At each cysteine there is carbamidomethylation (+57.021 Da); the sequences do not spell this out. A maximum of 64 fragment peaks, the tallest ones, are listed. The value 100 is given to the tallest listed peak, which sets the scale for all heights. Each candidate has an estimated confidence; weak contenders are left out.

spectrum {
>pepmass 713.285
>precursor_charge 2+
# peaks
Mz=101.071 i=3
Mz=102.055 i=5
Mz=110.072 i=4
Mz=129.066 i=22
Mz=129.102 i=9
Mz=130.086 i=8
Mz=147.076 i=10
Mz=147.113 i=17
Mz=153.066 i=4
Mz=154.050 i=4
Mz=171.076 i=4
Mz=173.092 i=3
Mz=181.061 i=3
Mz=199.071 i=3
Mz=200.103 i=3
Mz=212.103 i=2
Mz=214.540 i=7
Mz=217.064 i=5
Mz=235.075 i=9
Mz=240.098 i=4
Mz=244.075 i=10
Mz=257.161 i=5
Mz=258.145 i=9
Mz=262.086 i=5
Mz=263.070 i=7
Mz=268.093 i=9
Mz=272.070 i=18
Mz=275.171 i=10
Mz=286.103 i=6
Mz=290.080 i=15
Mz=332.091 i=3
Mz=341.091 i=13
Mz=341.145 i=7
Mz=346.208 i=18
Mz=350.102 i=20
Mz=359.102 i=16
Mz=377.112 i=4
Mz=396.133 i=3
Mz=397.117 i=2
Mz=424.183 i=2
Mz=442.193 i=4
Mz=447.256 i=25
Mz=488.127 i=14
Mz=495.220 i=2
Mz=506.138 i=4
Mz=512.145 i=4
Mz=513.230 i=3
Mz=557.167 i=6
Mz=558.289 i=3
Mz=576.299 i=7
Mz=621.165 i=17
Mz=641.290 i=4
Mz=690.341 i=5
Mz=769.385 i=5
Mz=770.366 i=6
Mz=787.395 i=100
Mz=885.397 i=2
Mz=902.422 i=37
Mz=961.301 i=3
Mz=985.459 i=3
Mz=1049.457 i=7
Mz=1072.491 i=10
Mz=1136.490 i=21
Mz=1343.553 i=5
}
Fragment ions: y1 +K = 147.113, y2 +Q = 275.171, y3 +A = 346.208, y4 +T = 447.256, y5 +E = 576.299, y6 +N = 690.341, y7 +P = 787.395, y8 +D = 902.422, y9 +M(ox) = 1049.457, y10 +S = 1136.490, b2 +EC = 290.080, b3 +S = 377.112, y1-H2O = 129.102, y1-NH3 = 130.086, y2-H2O = 257.161, y2-NH3 = 258.145, y5-H2O = 558.289, y7-H2O = 769.385, y7-NH3 = 770.366, y8-NH3 = 885.397, y9-CH4SO = 985.459, y10-CH4SO = 1072.491, b2-H2O = 272.070, b3-H2O = 359.102, b4-H2O = 506.138, b5-H2O = 621.165, b8-H2O = 961.301, a1 = 102.055, a2 = 262.086, TA internal = 173.092, AQ internal = 200.103, PN internal = 212.103, SM(ox)-H2O internal = 217.064, SM(ox) internal = 235.075, M(ox)D internal = 263.070, SM(ox)D-H2O internal = 332.091, PNE internal = 341.145, SM(ox)D internal = 350.102, PNET internal = 442.193, PNETA internal = 513.230, PNETAQ internal = 641.290, imm(Q) = 101.071
Candidates:
#1 ECSM(ox)DPNETAQK	99%
Formula: C54H88N16O25S2 | Theoretical neutral mass: 1424.5548 Da | Backbone bonds with an ion: 10 of 11 | Precursor neutral mass: 1424.555 Da | Stretches of unproven order: E1-C2

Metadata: Sample organism: Nicotiana benthamiana. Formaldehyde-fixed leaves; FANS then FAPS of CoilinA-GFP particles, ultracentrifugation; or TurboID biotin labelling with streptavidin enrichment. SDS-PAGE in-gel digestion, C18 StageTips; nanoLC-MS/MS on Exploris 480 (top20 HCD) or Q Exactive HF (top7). Peptides were produced with trypsin as the protease. Multiply charged fragments may be listed at their singly charged m/z, since the data were charge-deconvoluted.